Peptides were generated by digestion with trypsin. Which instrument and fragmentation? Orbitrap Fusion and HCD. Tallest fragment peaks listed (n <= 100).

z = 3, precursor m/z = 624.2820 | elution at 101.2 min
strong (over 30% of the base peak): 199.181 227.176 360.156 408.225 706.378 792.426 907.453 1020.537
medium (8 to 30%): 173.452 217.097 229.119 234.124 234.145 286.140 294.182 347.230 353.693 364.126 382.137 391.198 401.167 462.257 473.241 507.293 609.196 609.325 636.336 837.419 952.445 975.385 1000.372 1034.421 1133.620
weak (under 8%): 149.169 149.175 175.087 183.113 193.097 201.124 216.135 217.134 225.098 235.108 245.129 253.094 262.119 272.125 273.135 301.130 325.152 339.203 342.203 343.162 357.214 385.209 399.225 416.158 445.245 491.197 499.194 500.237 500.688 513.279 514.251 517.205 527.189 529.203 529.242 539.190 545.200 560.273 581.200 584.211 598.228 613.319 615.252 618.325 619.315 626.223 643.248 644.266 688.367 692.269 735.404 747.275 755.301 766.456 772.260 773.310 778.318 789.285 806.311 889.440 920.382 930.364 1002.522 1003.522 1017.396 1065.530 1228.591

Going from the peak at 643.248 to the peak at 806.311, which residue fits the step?
With a residue mass of 163.063, tyrosine (Y) matches the gap of 163.063.

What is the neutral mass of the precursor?
Evaluating 3 × (m/z − 1.00728) gives 1869.824 Da.

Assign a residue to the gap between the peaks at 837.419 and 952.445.
The gap equals 115.026 and corresponds to aspartate (D), which has a residue mass of 115.027.

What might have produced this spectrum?
NFEDHYIDMPFDLSK
Certainty: 99%

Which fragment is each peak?
  216.135 y2-H2O
  234.124 a2
  234.145 y2
  262.119 b2
  347.230 y3
  353.693 y6++
  360.156 internal PFD
  364.126 internal EDH-H2O
  382.137 internal EDH
  416.158 internal DHY
  462.257 y4
  473.241 internal PFDL
  491.197 internal DMPF
  529.203 internal FEDH
  529.242 internal DHYI
  545.200 internal EDHY
  560.273 internal PFDLS
  609.325 y5
  615.252 a5
  626.223 b5-NH3
  643.248 b5
  688.367 y6-H2O
  706.378 y6
  778.318 a6
  789.285 b6-NH3
  806.311 b6
  837.419 y7
  952.445 y8
  1017.396 b8-NH3
  1034.421 b8
  1065.530 y9
  1228.591 y10
Probable second peptide in the scan: ILLDGVEVNFK, charge 2, m/z 623.86; its peaks: b2 227.176, y2 294.182, y3 408.225, y4 507.293, y5 636.336, y6 735.404, y7 792.426, y8 907.453, y9 1020.537, y10 1133.620